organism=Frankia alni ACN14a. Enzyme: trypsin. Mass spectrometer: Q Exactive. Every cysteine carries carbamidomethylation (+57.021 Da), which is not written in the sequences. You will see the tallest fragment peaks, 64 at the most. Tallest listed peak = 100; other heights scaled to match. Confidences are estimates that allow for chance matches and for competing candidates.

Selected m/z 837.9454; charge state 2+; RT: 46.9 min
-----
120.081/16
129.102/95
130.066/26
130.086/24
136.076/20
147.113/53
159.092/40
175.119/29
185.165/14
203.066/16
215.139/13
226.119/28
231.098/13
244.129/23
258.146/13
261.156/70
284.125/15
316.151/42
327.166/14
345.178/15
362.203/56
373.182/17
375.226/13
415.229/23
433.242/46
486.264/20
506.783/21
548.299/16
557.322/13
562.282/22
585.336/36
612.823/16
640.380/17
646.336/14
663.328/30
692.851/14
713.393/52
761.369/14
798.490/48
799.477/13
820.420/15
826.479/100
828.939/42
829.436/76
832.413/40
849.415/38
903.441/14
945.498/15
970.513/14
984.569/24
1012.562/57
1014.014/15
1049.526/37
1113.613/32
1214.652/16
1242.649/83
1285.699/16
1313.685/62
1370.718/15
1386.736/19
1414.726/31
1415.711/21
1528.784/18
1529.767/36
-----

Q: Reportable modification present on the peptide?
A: No modification to report.

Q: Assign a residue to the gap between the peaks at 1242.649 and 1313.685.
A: Gap: 71.036 | Match: alanine (A) | Residue mass: 71.037

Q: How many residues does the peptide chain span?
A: It has 14 residues.

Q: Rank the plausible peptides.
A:
  RSELVQIWTEATNK 0.99

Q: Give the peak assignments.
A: 826.479 (b7), 129.102 (y1-H2O), 1242.649 (b10), 829.436 (parent-NH3 2+), 261.156 (y2), 1313.685 (b11), 1012.562 (b8), 362.203 (y3), 147.113 (y1), 713.393 (b6), 433.242 (y4), 828.939 (parent-H2O 2+), 159.092 (Imm-W), 849.415 (y7), 585.336 (b5), 1113.613 (b9), 1414.726 (b12), 663.328 (y6), 130.086 (y1-NH3), 984.569 (a8), 415.229 (y4-H2O), 244.129 (y2-NH3), 562.282 (y5), 506.783 (b8 2+), 486.264 (b4), 1386.736 (a12), 1528.784 (b13), 373.182 (b3), 548.299 (b9-H2O 2+), 1214.652 (a10), 612.823 (b10-H2O 2+), 345.178 (y3-NH3), 231.098 (internal TE)

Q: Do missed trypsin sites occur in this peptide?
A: Missed after R1; count 1.

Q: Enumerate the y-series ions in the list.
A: y1, y2, y3, y4, y5, y6 and y7.

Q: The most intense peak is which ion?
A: The peak at m/z 826.479 belongs to b7, i.e. the first 7 residues (RSELVQI), charge 1+.

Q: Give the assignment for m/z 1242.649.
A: At m/z 1242.649: b10, corresponding to the first 10 residues (RSELVQIWTE), charge 1+.